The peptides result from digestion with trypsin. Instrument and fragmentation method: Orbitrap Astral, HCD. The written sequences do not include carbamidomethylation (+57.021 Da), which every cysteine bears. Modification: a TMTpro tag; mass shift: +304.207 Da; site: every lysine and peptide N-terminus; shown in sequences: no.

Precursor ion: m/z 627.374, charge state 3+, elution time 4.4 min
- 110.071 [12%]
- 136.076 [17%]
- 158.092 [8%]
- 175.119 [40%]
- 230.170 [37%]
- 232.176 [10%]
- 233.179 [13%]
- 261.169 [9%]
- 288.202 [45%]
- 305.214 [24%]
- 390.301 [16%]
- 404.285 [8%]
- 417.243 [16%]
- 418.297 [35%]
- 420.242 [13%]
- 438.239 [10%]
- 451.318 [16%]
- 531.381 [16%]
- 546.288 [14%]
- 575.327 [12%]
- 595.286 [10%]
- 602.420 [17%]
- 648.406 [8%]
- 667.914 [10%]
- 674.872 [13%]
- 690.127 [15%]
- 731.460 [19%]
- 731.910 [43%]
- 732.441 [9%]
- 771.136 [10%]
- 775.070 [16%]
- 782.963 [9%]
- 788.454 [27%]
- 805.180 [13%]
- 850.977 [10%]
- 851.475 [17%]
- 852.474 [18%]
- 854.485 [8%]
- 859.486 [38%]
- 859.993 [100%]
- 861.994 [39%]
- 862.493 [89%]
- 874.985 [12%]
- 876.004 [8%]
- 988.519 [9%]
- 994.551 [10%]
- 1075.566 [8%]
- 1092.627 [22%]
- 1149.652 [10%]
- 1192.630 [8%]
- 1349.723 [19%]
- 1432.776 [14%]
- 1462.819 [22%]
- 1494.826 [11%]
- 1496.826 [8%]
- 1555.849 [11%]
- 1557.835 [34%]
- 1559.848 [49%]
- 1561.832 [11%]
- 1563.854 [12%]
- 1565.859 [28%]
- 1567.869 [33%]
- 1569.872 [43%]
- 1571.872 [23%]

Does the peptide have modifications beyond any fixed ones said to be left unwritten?
Negative.

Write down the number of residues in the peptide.
11 residues.

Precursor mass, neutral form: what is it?
From (m/z − 1.00728) × 3 we get 1879.100 Da.

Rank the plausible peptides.
LIAEGNKEELR (99%)

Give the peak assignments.
y1 +R 175.12, y2 +L 288.20, y3 +E 417.24, y4 +E 546.29, y6 +NK 1092.63, y7 +G 1149.65, y7++ 575.33, y9 +AE 1349.72, y10 +I 1462.82, y10++ 731.91, b1 +L 418.30, b2 +I 531.38, b3 +A 602.42, b4 +E 731.46, b7++ +GNK 667.91, b8++ +E 732.44, y1-NH3 158.09, b9-NH3++ 788.45, a1 390.30, intact tag 305.21

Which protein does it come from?
Phosphopentomutase (PGM2, Q96G03), residues 38 to 48.

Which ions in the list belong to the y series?
y1, y2, y3, y4, y6, y7, y9 and y10.